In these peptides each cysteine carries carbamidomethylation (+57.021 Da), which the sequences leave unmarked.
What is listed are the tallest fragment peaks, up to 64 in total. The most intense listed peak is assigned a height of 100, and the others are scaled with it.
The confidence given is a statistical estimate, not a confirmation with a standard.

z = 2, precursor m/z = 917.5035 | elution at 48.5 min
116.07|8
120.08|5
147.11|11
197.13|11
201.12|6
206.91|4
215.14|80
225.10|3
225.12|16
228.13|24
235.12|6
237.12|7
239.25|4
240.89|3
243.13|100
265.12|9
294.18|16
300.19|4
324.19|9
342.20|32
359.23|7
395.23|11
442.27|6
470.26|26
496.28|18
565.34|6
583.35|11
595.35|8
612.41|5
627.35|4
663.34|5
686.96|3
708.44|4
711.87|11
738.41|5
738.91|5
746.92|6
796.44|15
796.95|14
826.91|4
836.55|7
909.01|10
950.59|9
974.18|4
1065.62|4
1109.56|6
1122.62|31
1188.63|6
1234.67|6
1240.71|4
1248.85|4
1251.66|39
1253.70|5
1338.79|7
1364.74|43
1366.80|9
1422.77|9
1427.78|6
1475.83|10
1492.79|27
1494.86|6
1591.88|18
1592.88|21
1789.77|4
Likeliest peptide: (+42.01)-TVVQLEGDNKLVTTFK (99%)
PTMs: acetylation on the N-terminus; Monoisotopic mass: 1832.9884 Da; Precursor error: +2.2 ppm; Matched intensity: 74%; Protein's organism: Homo sapiens; Order not shown by the fragments: T1-V2, G7-K10
Ion assignments:
147.11: y(1)+
294.18: y(2)+
395.23: y(3)+
496.28: y(4)+
595.35: y(5)+
708.44: y(6)+
1122.62: y(10)+
1251.66: y(11)+
1364.74: y(12)+
1492.79: y(13)+
1591.88: y(14)+
796.44: y(14)++
243.13: b(2)+
342.20: b(3)+
470.26: b(4)+
583.35: b(5)+
225.12: b(2)-H2O+
324.19: b(3)-H2O+
565.34: b(5)-H2O+
1109.56: b(10)-NH3+
1422.77: b(13)-NH3+
711.87: b(13)-NH3++
116.07: a(1)+
215.14: a(2)+
201.12: int VT
228.13: int VQ
120.08: immonium F
1592.88: y(14)+ isotope

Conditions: The specimen is from Homo sapiens. enzyme=trypsin. Frag. method: HCD.